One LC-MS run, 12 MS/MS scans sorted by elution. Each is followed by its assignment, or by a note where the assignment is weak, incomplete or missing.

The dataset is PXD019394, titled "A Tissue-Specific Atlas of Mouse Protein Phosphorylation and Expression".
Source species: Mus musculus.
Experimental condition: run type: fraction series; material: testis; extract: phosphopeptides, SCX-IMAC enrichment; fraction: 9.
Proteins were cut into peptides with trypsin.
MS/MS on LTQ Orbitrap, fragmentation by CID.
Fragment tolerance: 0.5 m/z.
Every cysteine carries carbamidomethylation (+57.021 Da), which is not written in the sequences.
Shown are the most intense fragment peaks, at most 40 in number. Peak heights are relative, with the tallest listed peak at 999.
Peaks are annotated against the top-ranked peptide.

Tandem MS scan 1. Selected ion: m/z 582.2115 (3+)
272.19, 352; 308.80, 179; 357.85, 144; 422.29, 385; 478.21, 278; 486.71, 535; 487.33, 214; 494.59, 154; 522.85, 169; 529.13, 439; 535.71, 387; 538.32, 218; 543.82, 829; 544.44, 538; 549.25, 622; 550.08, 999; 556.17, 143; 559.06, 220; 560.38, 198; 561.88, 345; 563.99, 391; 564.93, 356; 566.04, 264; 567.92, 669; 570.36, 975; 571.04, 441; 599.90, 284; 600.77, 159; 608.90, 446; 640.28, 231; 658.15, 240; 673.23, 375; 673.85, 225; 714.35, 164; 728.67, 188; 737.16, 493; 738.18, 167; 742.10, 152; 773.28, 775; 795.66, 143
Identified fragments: 308.80 [y6-H3PO4++]; 357.85 [y6++]; 422.29 [y7++]; 486.71 [y8++]; 529.13 [b5]; 544.44 [y9++]; 608.90 [y10++]; 640.28 [b6-H2O]; 658.15 [b6]; 673.23 [y11++]; 714.35 [y6]; 742.10 [b13++]; 773.28 [b7]
Best match: NVGEEEDEERGS[+79.9663]AED 99%
Precursor error: +1.0 ppm
Peptide ends: one end was not made by the enzyme

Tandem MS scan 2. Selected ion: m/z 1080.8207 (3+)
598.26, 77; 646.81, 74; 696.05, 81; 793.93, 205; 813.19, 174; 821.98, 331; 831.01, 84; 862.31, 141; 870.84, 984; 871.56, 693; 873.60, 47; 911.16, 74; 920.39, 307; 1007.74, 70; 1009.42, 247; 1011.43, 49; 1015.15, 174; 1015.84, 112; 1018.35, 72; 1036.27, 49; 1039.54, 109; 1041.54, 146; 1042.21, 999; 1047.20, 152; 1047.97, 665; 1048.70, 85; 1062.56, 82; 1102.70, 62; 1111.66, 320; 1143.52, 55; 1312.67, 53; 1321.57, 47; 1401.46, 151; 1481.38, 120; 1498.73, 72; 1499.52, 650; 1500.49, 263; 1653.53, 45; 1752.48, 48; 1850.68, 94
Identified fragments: 646.81 [y12-H3PO4++]; 696.05 [y12++]; 793.93 [y14++]; 821.98 [y16-H3PO4++ or y15++]; 862.31 [y16-H2O++ or y16-NH3++]; 870.84 [y16++]; 920.39 [b10-H3PO4]; 1018.35 [b10]; 1039.54 [y9]; 1047.97 [p-H3PO4+++]; 1062.56 [y21-H3PO4++]; 1102.70 [y21-H2O++]; 1111.66 [y21++]; 1312.67 [b26-H2O++]; 1401.46 [b15-H3PO4]; 1481.38 [y28++ or b15-H2O]; 1498.73 [b16-H3PO4]; 1499.52 [b15]; 1500.49 [b15 iso1]; 1653.53 [b17]
Best match: YGGSVGSRSS[+79.9663]PPATDPGPVPSS[+79.9663]PSQEPPTKR via the M+1 peak 30%; alternatively YGGS[+79.9663]VGSRSSPPATDPGPVPSS[+79.9663]PSQEPPTKR via the M+1 peak 20%; alternatively YGGSVGS[+79.9663]RSSPPATDPGPVPSS[+79.9663]PSQEPPTKR via the M+1 peak 10%; alternatively YGGSVGSRSS[+79.9663]PPATDPGPVPS[+79.9663]SPSQEPPTKR via the M+1 peak 10%; alternatively something else 30%
The peaks do not settle the modification site.

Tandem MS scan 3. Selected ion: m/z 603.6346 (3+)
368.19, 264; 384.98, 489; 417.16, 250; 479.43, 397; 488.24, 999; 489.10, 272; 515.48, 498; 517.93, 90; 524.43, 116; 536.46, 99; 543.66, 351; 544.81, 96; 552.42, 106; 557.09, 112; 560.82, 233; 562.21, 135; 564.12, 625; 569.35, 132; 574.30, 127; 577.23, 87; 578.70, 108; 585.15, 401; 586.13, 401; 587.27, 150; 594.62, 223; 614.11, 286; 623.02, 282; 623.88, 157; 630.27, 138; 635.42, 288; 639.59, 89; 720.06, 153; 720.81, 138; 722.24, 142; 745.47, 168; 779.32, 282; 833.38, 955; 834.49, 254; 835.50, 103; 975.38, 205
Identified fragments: 368.19 [b7-H3PO4++]; 417.16 [b7++ or b8-H3PO4++]; 488.24 [y10++]; 515.48 [b9++]; 543.66 [b10++]; 564.12 [y5]; 594.62 [y12++]; 623.02 [b12++]; 639.59 [b13-H3PO4++]; 722.24 [y7]; 745.47 [b14++]; 779.32 [y8]; 833.38 [b7]; 834.49 [b7 iso1]; 975.38 [y10]
Best match: IRSS[+79.9663]PVLPVGSAMNGSR via the M+1 peak 75%; alternatively IRS[+79.9663]SPVLPVGSAMNGSR via the M+1 peak 20%
The peaks do not settle the modification site.

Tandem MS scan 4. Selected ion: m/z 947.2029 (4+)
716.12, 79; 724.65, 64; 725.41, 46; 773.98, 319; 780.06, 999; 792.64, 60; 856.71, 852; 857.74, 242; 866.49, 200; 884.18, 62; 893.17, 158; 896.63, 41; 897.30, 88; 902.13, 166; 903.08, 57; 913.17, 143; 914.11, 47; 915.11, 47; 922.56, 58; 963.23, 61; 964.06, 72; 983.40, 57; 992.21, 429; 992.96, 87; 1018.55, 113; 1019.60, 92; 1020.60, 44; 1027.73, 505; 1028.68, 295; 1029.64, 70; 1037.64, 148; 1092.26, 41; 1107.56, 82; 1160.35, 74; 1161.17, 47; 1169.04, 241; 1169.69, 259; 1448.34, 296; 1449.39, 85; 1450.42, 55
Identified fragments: 780.06 [y24+++]; 856.71 [y17++]; 866.49 [b17++]; 902.13 [b18++]; 913.17 [y18++]; 992.21 [y20++]; 1018.55 [y21-H2O++]; 1027.73 [y21++]; 1037.64 [b21++]; 1092.26 [y22++]; 1107.56 [y34+++]; 1169.04 [y24++]; 1448.34 [b14]; 1449.39 [b14 iso1]
Best match: NSPS[+79.9663]PKPMGTAQGDPGEAGTLPAPEAAGIRDTGSTQLK via the M+1 peak 40%; alternatively NS[+79.9663]PSPKPMGTAQGDPGEAGTLPAPEAAGIRDTGSTQLK via the M+1 peak 40%; alternatively NSPSPKPMGT[+79.9663]AQGDPGEAGTLPAPEAAGIRDTGSTQLK via the M+1 peak 5%
The peaks do not settle the modification site.

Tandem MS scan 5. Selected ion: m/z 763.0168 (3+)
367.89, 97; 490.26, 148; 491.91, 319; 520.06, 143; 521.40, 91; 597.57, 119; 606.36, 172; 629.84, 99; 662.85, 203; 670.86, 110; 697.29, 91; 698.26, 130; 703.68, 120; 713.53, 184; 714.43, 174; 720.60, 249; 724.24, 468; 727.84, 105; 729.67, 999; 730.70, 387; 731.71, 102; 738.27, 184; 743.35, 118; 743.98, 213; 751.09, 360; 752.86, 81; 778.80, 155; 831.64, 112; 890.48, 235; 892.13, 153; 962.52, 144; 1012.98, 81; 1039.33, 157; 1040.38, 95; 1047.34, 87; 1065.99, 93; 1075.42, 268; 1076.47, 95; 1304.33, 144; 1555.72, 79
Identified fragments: 490.26 [y4]; 491.91 [y10++]; 520.06 [y11++]; 606.36 [y13++]; 662.85 [y14++]; 751.09 [b7-H3PO4]; 778.80 [b15++]; 962.52 [b8]; 1012.98 [b20++]; 1039.33 [y11]; 1040.38 [y11 iso1]; 1047.34 [b21-H2O++ or a9]; 1065.99 [y21-H2O++]; 1075.42 [b9]; 1076.47 [b9 iso1]; 1555.72 [b15]
Best match: HIS[+79.9663]SSQELLGDGPPGPGSPMSR via the M+1 peak 30%; alternatively HISS[+79.9663]SQELLGDGPPGPGSPMSR via the M+1 peak 30%; alternatively HISSS[+79.9663]QELLGDGPPGPGSPMSR via the M+1 peak 25%; alternatively something else 15%
The peaks do not settle the modification site.

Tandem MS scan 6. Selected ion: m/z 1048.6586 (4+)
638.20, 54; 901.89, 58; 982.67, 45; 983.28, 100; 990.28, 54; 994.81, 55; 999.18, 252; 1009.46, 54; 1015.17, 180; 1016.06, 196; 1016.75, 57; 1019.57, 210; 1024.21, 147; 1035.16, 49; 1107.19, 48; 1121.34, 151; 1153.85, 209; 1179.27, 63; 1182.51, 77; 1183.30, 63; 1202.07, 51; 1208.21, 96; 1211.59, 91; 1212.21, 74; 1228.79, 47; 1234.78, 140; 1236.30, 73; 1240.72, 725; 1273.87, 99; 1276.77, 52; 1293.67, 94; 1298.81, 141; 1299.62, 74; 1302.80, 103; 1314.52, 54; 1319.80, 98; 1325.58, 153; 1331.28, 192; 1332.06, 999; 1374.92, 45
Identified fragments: -
Best match: no reliable match

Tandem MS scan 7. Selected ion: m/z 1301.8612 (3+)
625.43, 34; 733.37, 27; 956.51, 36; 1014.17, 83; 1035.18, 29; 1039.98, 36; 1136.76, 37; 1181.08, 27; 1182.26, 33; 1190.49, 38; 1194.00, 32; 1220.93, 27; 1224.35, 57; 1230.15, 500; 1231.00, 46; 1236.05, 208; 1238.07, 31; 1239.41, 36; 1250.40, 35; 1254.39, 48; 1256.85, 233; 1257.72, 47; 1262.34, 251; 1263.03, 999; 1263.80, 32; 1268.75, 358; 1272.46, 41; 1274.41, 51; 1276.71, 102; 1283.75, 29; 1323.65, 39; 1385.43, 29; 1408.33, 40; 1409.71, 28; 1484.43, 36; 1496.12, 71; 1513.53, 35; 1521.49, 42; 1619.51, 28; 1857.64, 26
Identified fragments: 625.43 [y10++]; 956.51 [y16++]; 1014.17 [y17++]; 1136.76 [y9]; 1220.93 [b22-H3PO4++]; 1256.85 [b11]; 1257.72 [b11 iso1]; 1268.75 [p-H3PO4+++]; 1323.65 [y22++]; 1385.43 [b25-H3PO4++]; 1409.71 [b13-NH3]; 1513.53 [y25++]
Best match: EQTGQM[+15.9949]ADHLEGLS[+79.9663]S[+79.9663]DDEETSTDITNFNLEKDR via the M+2 peak 35%; alternatively EQTGQM[+15.9949]ADHLEGLSS[+79.9663]DDEETS[+79.9663]TDITNFNLEKDR via the M+2 peak 15%; alternatively EQTGQM[+15.9949]ADHLEGLS[+79.9663]SDDEETS[+79.9663]TDITNFNLEKDR via the M+2 peak 10%; alternatively EQT[+79.9663]GQM[+15.9949]ADHLEGLS[+79.9663]SDDEETSTDITNFNLEKDR via the M+2 peak 5%; alternatively something else 35%
The peaks do not settle the modification site.

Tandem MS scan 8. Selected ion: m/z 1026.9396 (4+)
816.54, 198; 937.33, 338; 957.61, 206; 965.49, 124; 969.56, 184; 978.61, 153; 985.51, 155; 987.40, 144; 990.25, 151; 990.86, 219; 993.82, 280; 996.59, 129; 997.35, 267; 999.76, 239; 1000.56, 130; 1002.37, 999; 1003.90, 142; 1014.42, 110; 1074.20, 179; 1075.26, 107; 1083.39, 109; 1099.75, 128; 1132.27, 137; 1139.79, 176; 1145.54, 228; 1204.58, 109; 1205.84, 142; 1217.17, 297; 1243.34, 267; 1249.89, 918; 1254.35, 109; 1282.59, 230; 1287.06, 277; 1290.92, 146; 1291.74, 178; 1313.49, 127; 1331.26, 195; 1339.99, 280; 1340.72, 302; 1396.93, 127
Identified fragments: 957.61 [y17++]; 965.49 [y8]; 1002.37 [p-H3PO4++++]; 1014.42 [b18++]; 1132.27 [y20++]; 1139.79 [b20++ or y30-H2O+++]; 1249.89 [y33+++]; 1254.35 [y22++]; 1339.99 [y24++]; 1396.93 [y25++]
Best match: IDEPNTPYHNMIGDDEDAYSDSEGNEVMT[+79.9663]PDILAKK via the M+1 peak 45%; alternatively IDEPNTPYHNMIGDDEDAYS[+79.9663]DSEGNEVMTPDILAKK via the M+1 peak 20%; alternatively IDEPNTPYHNMIGDDEDAYSDS[+79.9663]EGNEVMTPDILAKK via the M+1 peak 10%; alternatively IDEPNTPYHNMIGDDEDAYS[+79.9663]DSEGN[+0.9840]EVMTPDILAKK 5%; alternatively something else 20%

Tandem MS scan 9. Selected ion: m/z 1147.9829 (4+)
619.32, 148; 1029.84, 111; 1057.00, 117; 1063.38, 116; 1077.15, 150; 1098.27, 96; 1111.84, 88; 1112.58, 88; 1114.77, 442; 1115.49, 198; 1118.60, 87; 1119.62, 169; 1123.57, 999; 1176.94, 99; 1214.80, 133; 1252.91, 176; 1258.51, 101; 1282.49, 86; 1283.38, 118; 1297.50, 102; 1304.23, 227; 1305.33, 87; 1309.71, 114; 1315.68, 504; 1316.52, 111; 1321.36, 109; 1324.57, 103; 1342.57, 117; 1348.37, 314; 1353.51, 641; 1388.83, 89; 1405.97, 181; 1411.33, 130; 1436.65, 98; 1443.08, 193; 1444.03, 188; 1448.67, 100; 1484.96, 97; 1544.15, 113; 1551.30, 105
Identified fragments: 619.32 [y5]; 1119.62 [y18++]; 1123.57 [p-H3PO4++++]; 1214.80 [b32+++]; 1315.68 [y34+++]; 1353.51 [y35+++]; 1388.83 [b25++]; 1544.15 [b28-H3PO4++]
Best match: MENGVLGNALEGVHVEEEEGEKT[+79.9663]EDES[+79.9663]LVENNDNVDEEAR via the M+1 peak 60%; alternatively MEN[+0.9840]GVLGNALEGVHVEEEEGEKT[+79.9663]EDES[+79.9663]LVENNDNVDEEAR 15%; alternatively something else 25%
The 1 Da shift has two readings: isotope or deamidation.

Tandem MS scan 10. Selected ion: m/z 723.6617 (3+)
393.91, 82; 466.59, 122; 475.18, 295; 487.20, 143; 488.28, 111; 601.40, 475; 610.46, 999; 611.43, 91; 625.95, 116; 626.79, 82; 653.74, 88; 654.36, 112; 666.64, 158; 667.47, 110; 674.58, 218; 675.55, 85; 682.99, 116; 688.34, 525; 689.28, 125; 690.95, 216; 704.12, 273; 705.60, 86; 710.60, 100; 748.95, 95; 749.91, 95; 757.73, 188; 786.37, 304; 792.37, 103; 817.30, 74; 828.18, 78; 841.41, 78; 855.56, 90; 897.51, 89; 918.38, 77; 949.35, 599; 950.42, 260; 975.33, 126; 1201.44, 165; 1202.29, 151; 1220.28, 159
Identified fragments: 393.91 [b7++]; 475.18 [b8++]; 487.20 [y4]; 601.40 [y10-H2O++]; 610.46 [y10++]; 625.95 [b11++]; 654.36 [y5]; 690.95 [p-H3PO4+++]; 757.73 [b13++]; 786.37 [b7]; 792.37 [b14-H3PO4++]; 817.30 [y6]; 918.38 [y7]; 949.35 [y16++ or b8]; 975.33 [y8]; 1201.44 [y10-H2O]; 1202.29 [y10-H2O iso1]
Best match: RNDSSILYPFGTYS[+79.9663]PQDK via the M+1 peak 90%

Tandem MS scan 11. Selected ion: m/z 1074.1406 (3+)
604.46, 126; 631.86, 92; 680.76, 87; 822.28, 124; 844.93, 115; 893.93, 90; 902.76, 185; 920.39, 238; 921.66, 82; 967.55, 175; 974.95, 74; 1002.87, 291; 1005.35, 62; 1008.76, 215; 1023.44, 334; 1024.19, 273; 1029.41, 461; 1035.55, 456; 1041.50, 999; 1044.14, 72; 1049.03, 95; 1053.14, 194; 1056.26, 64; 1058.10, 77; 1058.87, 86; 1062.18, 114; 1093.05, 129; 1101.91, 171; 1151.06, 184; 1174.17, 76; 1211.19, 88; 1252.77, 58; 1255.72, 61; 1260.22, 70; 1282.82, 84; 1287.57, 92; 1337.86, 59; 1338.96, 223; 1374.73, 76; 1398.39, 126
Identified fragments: 604.46 [b5-H3PO4]; 631.86 [b11-H3PO4++]; 680.76 [b11++]; 893.93 [b15-H2O++]; 902.76 [b15++]; 920.39 [y8]; 967.55 [b16++]; 974.95 [b17-H3PO4++]; 1023.44 [y18++]; 1024.19 [b17++]; 1041.50 [p-H3PO4+++]; 1101.91 [b19-H3PO4++]; 1255.72 [b22-H3PO4++]; 1260.22 [y22++]; 1287.57 [y11]; 1338.96 [b23-H3PO4++]
Best match: HQVRT[+79.9663]PS[+79.9663]PLALEDTVELSS[+79.9663]PPLS[+79.9663]PTTK 70%; alternatively HQVRT[+79.9663]PS[+79.9663]PLALEDTVELS[+79.9663]SPPLS[+79.9663]PTTK 5%; alternatively something else 25%
The peaks do not settle the modification site.

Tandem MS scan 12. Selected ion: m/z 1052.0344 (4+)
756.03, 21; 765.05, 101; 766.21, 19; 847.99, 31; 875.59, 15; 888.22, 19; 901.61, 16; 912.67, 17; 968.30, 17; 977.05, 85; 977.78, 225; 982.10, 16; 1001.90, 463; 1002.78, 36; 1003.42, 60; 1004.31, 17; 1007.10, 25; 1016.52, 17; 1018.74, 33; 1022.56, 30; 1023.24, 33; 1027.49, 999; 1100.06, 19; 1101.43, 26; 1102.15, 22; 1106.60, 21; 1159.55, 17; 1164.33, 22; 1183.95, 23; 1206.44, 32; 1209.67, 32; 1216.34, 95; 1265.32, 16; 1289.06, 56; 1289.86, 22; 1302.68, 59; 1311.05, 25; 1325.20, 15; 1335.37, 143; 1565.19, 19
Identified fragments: 765.05 [y13++]; 847.99 [y15-H3PO4++]; 1001.90 [b19++]; 1027.49 [p-H3PO4++++]; 1101.43 [y19++]; 1206.44 [b23++]; 1216.34 [y33+++]; 1289.06 [b25-H3PO4++]; 1335.37 [y36+++]
Best match: TVPLFPHPSVPSLSPTESKPALQPS[+79.9663]PPTS[+79.9663]PVRTPLEVR via the M+2 peak 10%; alternatively TVPLFPHPSVPSLSPTESKPALQ[+0.9840]PS[+79.9663]PPT[+79.9663]SPVRTPLEVR via the M+1 peak 10%; alternatively TVPLFPHPSVPSLSPTESKPALQPS[+79.9663]PPTSPVRT[+79.9663]PLEVR via the M+2 peak 5%; alternatively something else 75%